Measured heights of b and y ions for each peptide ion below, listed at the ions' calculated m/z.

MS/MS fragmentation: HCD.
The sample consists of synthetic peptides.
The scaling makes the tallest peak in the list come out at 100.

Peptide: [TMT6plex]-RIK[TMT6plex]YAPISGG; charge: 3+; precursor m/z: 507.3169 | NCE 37
133.061 (42.6) [y2];
193.639 (4.4) [b1++];
220.093 (32.3) [y3];
386.271 (4.4) [b1];
428.810 (8.8) [b3++];
430.230 (10.3) [y5];
510.342 (22.1) [b4++];
545.860 (100.0) [b5++];
594.387 (74.9) [b6++];
650.929 (52.9) [b7++];
694.445 (17.6) [b8++];
1090.714 (10.3) [b5]

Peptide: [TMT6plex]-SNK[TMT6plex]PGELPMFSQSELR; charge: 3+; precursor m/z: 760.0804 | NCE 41
175.119 (60.0) [y1];
288.203 (46.0) [y2];
317.202 (19.0) [b1];
394.755 (20.0) [b3++];
417.246 (4.0) [y3];
431.245 (19.0) [b2];
443.282 (2.0) [b4++];
471.792 (13.0) [b5++];
504.278 (7.0) [y4];
536.314 (100.0) [b6++];
592.856 (49.0) [b7++];
641.382 (17.0) [b8++];
706.902 (21.0) [b9++];
719.368 (17.0) [y6];
780.436 (4.0) [b10++];
788.503 (13.0) [b3];
823.952 (3.0) [b11++];
866.437 (20.0) [y7];
885.556 (9.0) [b4];
924.498 (2.0) [y14++];
981.519 (2.0) [y15++];
997.477 (13.0) [y8];
1071.620 (13.0) [b6];
1094.530 (44.0) [y9];
1184.704 (6.0) [b7];
1207.614 (11.0) [y10];
1336.657 (2.0) [y11];
1393.678 (5.0) [y12];
1490.731 (19.0) [y13]

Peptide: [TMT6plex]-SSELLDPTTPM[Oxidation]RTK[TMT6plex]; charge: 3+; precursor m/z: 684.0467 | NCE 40
317.202 (9.2) [b1];
376.276 (9.2) [y1];
404.234 (5.3) [b2];
477.323 (9.2) [y2];
533.277 (32.9) [b3];
588.834 (10.5) [y8++];
646.361 (29.0) [b4];
759.445 (17.1) [b5];
874.472 (100.0) [b6];
1072.572 (1.3) [b8]

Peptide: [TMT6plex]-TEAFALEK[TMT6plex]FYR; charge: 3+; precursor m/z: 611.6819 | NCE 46
175.119 (68.0) [y1];
331.218 (22.0) [b1];
338.182 (13.0) [y2];
421.758 (9.0) [y4++];
460.260 (71.0) [b2];
485.251 (12.0) [y3];
531.298 (100.0) [b3];
542.821 (2.0) [y6++];
578.340 (2.0) [y7++];
651.874 (4.0) [y8++];
674.897 (9.0) [b8++];
678.366 (79.0) [b4];
687.393 (13.0) [y9++];
748.432 (3.0) [b9++];
749.403 (61.0) [b5];
751.914 (3.0) [y10++];
829.963 (4.0) [b10++];
842.509 (12.0) [y4];
862.487 (16.0) [b6];
971.551 (9.0) [y5];
991.530 (18.0) [b7];
1084.635 (10.0) [y6];
1155.672 (15.0) [y7];
1302.741 (10.0) [y8];
1373.778 (5.0) [y9];
1502.820 (6.0) [y10]

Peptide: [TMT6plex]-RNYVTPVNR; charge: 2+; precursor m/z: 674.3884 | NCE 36
175.119 (100.0) [y1];
289.162 (7.0) [y2];
386.271 (25.0) [b1];
432.250 (14.0) [b5++];
480.777 (8.0) [b6++];
485.283 (24.0) [y4];
500.314 (7.0) [b2];
530.311 (15.0) [b7++];
586.331 (15.0) [y5];
587.333 (28.0) [b8++];
663.378 (8.0) [b3];
685.399 (13.0) [y6];
762.446 (15.0) [b4];
848.462 (26.0) [y7];
863.494 (22.0) [b5];
962.505 (60.0) [y8];
1059.615 (17.0) [b7];
1173.658 (70.0) [b8]

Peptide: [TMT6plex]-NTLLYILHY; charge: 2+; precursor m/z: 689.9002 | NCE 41
319.140 (22.0) [y2];
344.213 (6.0) [b1];
432.224 (2.0) [y3];
445.261 (21.0) [b2];
558.345 (51.0) [b3];
671.429 (100.0) [b4];
834.492 (71.0) [b5];
947.576 (16.0) [b6];
1060.660 (2.0) [b7]

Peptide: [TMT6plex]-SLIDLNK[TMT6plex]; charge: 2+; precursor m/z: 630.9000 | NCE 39
317.202 (76.0) [b1];
376.276 (46.0) [y1];
430.286 (72.0) [b2];
490.319 (37.0) [y2];
543.370 (35.0) [b3];
603.403 (80.0) [y3];
658.397 (100.0) [b4];
718.430 (38.0) [y4];
771.481 (16.0) [b5];
831.514 (22.0) [y5];
885.524 (12.0) [b6];
944.598 (12.0) [y6]

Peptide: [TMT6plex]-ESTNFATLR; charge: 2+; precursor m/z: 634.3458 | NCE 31
175.119 (97.3) [y1];
288.203 (10.8) [y2];
359.213 (40.6) [b1];
389.251 (8.1) [y3];
446.245 (13.5) [b2];
460.288 (8.1) [y4];
547.292 (16.2) [b3];
607.356 (10.8) [y5];
661.335 (100.0) [b4];
721.399 (10.8) [y6];
808.404 (59.5) [b5];
822.447 (13.5) [y7];
879.441 (62.2) [b6];
909.479 (64.8) [y8];
980.489 (56.7) [b7];
1093.573 (21.6) [b8]

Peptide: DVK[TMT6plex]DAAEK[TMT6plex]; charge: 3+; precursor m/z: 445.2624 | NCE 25
215.103 (16.0) [b2];
253.163 (1.0) [y2++];
286.684 (9.0) [b3++];
288.681 (7.0) [y3++];
324.200 (1.0) [y4++];
344.197 (21.0) [b4++];
376.276 (52.0) [y1];
379.716 (18.0) [b5++];
415.234 (7.0) [b6++];
479.756 (2.0) [b7++];
505.318 (83.0) [y2];
560.342 (43.0) [y6++];
572.361 (22.0) [b3];
576.355 (100.0) [y3];
647.393 (13.0) [y4];
687.387 (20.0) [b4];
758.425 (12.0) [b5];
762.419 (7.0) [y5];
829.462 (4.0) [b6]

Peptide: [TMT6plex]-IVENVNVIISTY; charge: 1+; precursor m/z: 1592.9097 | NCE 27
343.254 (3.0) [b1];
442.323 (5.0) [b2];
571.365 (8.0) [b3];
685.408 (9.0) [b4];
784.477 (29.0) [b5];
898.520 (23.0) [b6];
997.588 (74.0) [b7];
1110.672 (98.0) [b8];
1223.756 (100.0) [b9];
1250.663 (1.0) [y11];
1310.788 (30.0) [b10];
1411.836 (12.0) [b11]

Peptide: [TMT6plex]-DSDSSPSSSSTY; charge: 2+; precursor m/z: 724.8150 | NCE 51
182.081 (19.0) [y1];
283.129 (3.0) [y2];
345.197 (24.0) [b1];
432.229 (15.0) [b2];
547.256 (100.0) [b3];
634.288 (43.0) [b4];
721.320 (31.0) [b5];
818.373 (1.0) [b6];
905.405 (1.0) [b7]

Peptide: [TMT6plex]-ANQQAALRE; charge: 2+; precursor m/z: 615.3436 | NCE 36
148.060 (14.0) [y1];
301.207 (36.0) [b1];
304.162 (15.0) [y2];
415.250 (26.0) [b2];
417.246 (8.0) [y3];
488.283 (10.0) [y4];
541.817 (100.0) [b8++];
543.309 (29.0) [b3];
559.320 (18.0) [y5];
671.367 (48.0) [b4];
687.378 (13.0) [y6];
742.405 (50.0) [b5];
813.442 (76.0) [b6];
815.437 (13.0) [y7];
926.526 (24.0) [b7];
929.480 (37.0) [y8]